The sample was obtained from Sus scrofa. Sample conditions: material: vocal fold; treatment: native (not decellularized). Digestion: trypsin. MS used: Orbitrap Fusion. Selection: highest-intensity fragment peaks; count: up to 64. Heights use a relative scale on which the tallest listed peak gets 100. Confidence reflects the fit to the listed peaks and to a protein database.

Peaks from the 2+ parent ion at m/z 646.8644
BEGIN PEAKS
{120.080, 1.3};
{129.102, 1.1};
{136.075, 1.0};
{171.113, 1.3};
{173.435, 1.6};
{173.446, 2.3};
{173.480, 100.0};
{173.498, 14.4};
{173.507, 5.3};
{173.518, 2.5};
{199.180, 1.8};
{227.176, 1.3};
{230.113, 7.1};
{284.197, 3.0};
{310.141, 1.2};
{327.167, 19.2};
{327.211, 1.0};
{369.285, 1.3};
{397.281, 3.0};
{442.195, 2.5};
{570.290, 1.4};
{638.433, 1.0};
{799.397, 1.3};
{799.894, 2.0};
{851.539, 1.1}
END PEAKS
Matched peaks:
230.113 y2 +PN
327.167 y3 +P
442.195 y4 +D
171.113 b2 +VA
284.197 b3 +L
397.281 b4 +I
638.433 b6 +LQ
851.539 b8 +NV
310.141 y3-17
369.285 a4
Rank 1: VALILQNVDPPN
Match confidence: 99%
Next best: none close
Molecular formula: C58H97N15O18
Calculated mass: 1291.7136 Da
Matched intensity: 23%
Bond coverage: 7 of 11
Residues the ladder does not order: V1-A2, L5-Q6, N7-V8, P11-N12